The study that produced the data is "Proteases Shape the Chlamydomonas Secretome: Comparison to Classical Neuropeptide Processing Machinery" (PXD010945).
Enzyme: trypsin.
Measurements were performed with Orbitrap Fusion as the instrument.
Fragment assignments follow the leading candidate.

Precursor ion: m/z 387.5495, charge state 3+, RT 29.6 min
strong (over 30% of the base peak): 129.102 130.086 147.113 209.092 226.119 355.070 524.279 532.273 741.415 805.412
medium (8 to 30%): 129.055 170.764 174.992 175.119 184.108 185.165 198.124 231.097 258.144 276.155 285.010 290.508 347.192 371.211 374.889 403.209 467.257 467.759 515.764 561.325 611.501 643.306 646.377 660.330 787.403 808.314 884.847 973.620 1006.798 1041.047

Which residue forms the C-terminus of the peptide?
K, that is, lysine.

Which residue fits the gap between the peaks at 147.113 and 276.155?
Here the gap is 129.042, a match for glutamate (E) with its residue mass of 129.043.

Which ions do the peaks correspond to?
129.10 → y1-H2O
805.41 → y7
524.28 → y9(2+)
741.42 → y7-CH4SO
147.11 → y1
130.09 → y1-NH3
403.21 → y7(2+)
371.21 → y7-CH4SO(2+)
347.19 → y3
787.40 → y7-H2O
515.76 → y9-NH3(2+)
276.16 → y2
561.33 → y5
467.26 → y8(2+)
258.14 → y2-H2O

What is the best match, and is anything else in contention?
1. LNKPM[+15.9949]TLAEK [almost certain, 99%]

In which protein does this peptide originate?
Aconitate hydratase, mitochondrial (CHLRE_01g042750v5, A0A2K3E7I5), residues 90 to 99.

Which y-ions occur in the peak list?
y1, y2, y3, y5, y7, y8 and y9.